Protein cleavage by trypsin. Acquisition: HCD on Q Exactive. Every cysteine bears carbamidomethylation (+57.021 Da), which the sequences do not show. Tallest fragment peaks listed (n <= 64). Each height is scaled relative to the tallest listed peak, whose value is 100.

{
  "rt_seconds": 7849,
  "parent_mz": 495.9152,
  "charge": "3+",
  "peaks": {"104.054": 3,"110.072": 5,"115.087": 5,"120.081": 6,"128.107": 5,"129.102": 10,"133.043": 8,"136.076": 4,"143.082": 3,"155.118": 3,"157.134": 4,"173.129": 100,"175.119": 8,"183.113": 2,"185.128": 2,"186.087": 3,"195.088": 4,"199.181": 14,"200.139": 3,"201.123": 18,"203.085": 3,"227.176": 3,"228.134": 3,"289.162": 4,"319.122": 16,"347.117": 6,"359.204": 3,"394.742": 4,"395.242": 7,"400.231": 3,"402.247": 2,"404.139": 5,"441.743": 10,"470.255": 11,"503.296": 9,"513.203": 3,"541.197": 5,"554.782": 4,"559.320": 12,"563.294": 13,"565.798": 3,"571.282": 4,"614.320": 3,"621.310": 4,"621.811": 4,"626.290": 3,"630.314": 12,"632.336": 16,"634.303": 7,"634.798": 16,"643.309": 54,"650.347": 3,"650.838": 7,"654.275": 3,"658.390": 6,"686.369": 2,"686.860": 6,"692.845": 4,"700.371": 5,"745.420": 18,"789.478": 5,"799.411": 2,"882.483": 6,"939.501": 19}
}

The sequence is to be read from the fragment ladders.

For the precursor at m/z 495.9152 in charge state 3+, the neutral mass is 1484.724 Da.

y series (read from the C-terminus; start 19.018, water plus a proton):
y1 175.119: +156.101 = R
y2 289.162: +114.043 = N
y3 402.247: +113.085 = L/I
y4 503.296: +101.049 = T
y5 632.336: +129.040 = E
y6 745.420: +113.084 = L/I
y7 882.483: +137.063 = H
y8 939.501: +57.018 = G
Subtract the last y ion from the whole peptide (MH+): 546.23 = a stretch of undetermined residues

Partial sequence: [546.23]GHLETLNR. Read L as L or I.

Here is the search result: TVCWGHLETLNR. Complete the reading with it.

- TVC[+57.0215]W: calculated 546.226, observed 546.23
Calculated mass 1484.719 Da; observed 1484.724 Da.

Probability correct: 99%
Labelled peaks: 110.072 -> imm H, 133.043 -> imm C(cam), 173.129 -> a_2, 175.119 -> y_1, 183.113 -> b_2-H2O, 195.088 -> int. GH, 200.139 -> int. LN-CO, 201.123 -> b_2, 228.134 -> int. LN, 289.162 -> y_2, 319.122 -> int. CW-CO, 347.117 -> int. CW, 402.247 -> y_3, 404.139 -> int. CWG, 441.743 -> y_7++, 470.255 -> y_8++, 503.296 -> y_4, 541.197 -> int. CWGH, 554.782 -> y_9-NH3++, 563.294 -> y_9++, 614.320 -> y_5-H2O, 632.336 -> y_5, 634.303 -> y_10-H2O++, 634.798 -> y_10-NH3++, 643.309 -> y_10++, 692.845 -> y_11++, 745.420 -> y_6, 882.483 -> y_7, 939.501 -> y_8